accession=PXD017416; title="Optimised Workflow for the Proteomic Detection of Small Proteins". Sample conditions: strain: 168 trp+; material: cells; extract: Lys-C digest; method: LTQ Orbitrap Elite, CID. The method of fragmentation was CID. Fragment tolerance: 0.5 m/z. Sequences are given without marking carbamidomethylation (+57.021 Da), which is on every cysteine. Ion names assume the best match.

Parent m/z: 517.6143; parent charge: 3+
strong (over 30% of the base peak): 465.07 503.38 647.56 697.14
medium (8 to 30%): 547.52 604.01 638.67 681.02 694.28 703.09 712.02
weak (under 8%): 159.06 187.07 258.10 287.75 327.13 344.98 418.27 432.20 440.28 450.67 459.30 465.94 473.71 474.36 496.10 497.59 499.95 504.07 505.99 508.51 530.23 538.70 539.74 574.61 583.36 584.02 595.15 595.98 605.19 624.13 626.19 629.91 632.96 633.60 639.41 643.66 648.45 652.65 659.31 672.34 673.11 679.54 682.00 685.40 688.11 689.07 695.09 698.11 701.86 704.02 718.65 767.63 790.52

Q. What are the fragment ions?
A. y9++ (547.52), y10++ +I (604.01), y11++ +S (647.56), y12++ +V (697.14), b2 +[Carbamyl]-DV (258.10), b12++ (703.09), b3-H2O (327.13), y12+++ or y8-H2O++ (465.07), y11-H2O++ or y11-NH3++ (638.67), b12-H2O++ or b12-NH3++ (694.28)

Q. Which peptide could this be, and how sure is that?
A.
1) [Carbamyl]-DVSIFRSERGLTK - fairly confident

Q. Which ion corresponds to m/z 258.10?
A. That peak, m/z 258.10, is b2: the first 2 residues (DV), charge 1+.

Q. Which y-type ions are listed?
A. y9, y10, y11 and y12.